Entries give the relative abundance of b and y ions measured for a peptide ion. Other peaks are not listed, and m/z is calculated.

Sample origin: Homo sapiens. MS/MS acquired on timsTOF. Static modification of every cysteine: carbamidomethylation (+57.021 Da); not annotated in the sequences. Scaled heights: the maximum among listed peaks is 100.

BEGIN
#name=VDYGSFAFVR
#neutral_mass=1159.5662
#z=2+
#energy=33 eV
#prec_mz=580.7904
        m/e intensity %  assignment
    215.103          80          b2
    492.293           6          y4
    639.361          30          y5
    726.393          39          y6
    783.415          72          y7
    946.478         100          y8
   1061.505          39          y9
END

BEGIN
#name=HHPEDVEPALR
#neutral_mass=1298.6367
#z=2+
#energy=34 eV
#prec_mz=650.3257
        m/e intensity %  assignment
    275.125          75          b2
    456.293          35          y4
    616.247          36          b5
    684.404          30          y6
    715.316          31          b6
    799.431          50          y7
    844.358          32          b7
    928.473          23          y8
   1012.448          11          b9
   1025.526         100          y9
   1162.585          23         y10
END

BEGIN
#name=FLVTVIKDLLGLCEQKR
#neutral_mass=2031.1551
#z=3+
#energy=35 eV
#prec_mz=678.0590
        m/e intensity %  assignment
    261.160          68          b2
    360.228          30          b3
    417.219          75        y6^2
    461.276          58          b4
    560.315          90          y4
    560.344          64          b5
    616.327          65       y10^2
    680.374          99       y11^2
    720.346          46          y5
    736.916          66       y12^2
    736.931          61       b13^2
    786.451          61       y13^2
    833.430          82          y6
    836.974          95       y14^2
    886.509          68       y15^2
    890.451         100          y7
    916.550          28          b8
    943.051          31       y16^2
   1003.535          34          y8
   1029.634          41          b9
   1231.646          52         y10
   1359.741          38         y11
END

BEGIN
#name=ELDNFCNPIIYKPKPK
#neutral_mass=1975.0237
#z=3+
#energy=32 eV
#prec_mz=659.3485
        m/e intensity %  assignment
    244.166          66          y2
    358.161          30          b3
    380.739          42        y6^2
    437.281          53        y7^2
    469.313          17          y4
    542.350          82        y9^2
    597.408          65          y5
    599.371          31       y10^2
    679.387          56       y11^2
    752.921          56       y12^2
    760.472          46          y6
    809.942          37       y13^2
    867.456         100       y14^2
    873.556          41          y7
    893.346          20          b7
    986.640          27          y8
    990.399          20          b8
   1083.693          15          y9
   1197.735          15         y10
END

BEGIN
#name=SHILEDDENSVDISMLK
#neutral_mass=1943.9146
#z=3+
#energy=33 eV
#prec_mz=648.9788
        m/e intensity %  assignment
    451.266         100          b4
    570.744          61       b10^2
    580.309          31          b5
    591.353          43          y5
    695.336          38          b6
    706.380          23          y6
    805.449          11          y7
    810.363          41          b7
    939.405          48          b8
   1006.524          58          y9
   1053.448          36          b9
END

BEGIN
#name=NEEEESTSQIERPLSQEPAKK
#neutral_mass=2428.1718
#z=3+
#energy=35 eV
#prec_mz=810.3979
        m/e intensity %  assignment
    244.093          75          b2
    373.135          53          b3
    499.287          44        y9^2
    502.178         100          b4
    631.221          71          b5
    641.859          84       y11^2
    698.401          59       y12^2
    805.947          19       y14^2
    819.300          41          b7
    856.471          71       y15^2
    899.987          58       y16^2
    964.508          19       y17^2
    997.568          52          y9
   1029.029          86       y18^2
   1093.550          92       y19^2
   1158.072          76       y20^2
END